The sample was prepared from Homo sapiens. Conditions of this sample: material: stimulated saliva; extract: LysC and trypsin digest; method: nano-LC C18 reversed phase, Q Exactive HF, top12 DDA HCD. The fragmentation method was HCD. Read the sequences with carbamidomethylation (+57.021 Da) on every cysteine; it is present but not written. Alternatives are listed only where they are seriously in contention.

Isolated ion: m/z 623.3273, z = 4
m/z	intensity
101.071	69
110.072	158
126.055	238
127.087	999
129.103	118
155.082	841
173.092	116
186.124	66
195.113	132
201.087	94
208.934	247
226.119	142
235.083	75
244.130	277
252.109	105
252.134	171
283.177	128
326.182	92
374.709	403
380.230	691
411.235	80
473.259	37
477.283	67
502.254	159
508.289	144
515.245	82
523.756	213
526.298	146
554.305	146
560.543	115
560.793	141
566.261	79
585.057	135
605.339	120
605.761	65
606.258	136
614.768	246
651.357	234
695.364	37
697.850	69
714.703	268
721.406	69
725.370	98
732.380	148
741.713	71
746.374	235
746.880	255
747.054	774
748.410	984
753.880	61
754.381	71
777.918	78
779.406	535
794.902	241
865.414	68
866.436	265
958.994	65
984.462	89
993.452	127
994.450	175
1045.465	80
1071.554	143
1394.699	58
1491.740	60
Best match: GPPPPQGKPQGPPQQGGHPPPPQGR [90%]
PTMs: none | Calculated mass: 2489.2676 Da | Share of listed intensity explained: 62% | Cleavages seen: 10 of 24 | Protein's organism: Homo sapiens | Residues whose order the peaks leave open: G1-P2, P5-Q6, G7-K8, P9-Q10, P12-H18, P21-R25
Fragment matches: 554.305 = y5; 651.357 = y6; 326.182 = y6^2+; 748.410 = y7; 374.709 = y7^2+; 725.370 = y14^2+; 753.880 = y15^2+; 866.436 = y17^2+; 958.994 = y19^2+; 1071.554 = y21^2+; 714.703 = y21^3+; 747.054 = y22^3+; 560.543 = y22^4+; 779.406 = y23^3+; 155.082 = b2; 252.134 = b3; 560.793 = b12-H2O^2+; 794.902 = b17-NH3^2+; 127.087 = a2; 186.124 = internal GK; 195.113 = internal PP; 226.119 = internal PQ; 252.109 = internal GGH; 283.177 = internal GKP; 411.235 = internal PQGK; 508.289 = internal PPQGK; 605.339 = internal PPPQGK; 101.071 = imm(Q); 110.072 = imm(H); 754.381 = y15^2+ iso1